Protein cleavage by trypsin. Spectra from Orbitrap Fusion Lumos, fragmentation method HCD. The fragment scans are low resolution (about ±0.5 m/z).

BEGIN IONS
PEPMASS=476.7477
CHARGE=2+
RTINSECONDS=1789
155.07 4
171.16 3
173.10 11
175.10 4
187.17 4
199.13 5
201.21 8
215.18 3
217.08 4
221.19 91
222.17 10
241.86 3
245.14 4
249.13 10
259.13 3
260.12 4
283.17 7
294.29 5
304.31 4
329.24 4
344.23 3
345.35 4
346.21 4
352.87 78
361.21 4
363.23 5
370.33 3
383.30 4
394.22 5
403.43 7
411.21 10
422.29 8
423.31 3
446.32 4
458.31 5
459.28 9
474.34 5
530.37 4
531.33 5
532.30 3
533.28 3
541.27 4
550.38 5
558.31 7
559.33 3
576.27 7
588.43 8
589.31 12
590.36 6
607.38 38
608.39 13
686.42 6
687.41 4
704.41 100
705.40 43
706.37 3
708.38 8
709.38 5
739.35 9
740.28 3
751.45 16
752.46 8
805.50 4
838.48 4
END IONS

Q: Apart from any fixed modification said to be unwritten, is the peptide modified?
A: No modification to report.

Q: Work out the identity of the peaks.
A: [(294.29, "y2"), (422.29, "y4"), (550.38, "y5"), (607.38, "y6"), (704.41, "y7"), (352.87, "y7++"), (249.13, "b2"), (346.21, "b3"), (531.33, "b5"), (588.43, "b6"), (533.28, "y5-NH3"), (686.42, "y7-H2O"), (221.19, "a2"), (608.39, "y6 isotope"), (705.40, "y7 isotope")]

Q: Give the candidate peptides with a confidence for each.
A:
- TFPGQGAFK [secure, 99%]

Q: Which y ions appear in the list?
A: y2, y4, y5, y6 and y7.

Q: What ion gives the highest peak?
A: The ion observed at m/z 704.41 is y7. It represents the last 7 residues (PGQGAFK), charge 1+.

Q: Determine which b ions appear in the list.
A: b2, b3, b5 and b6.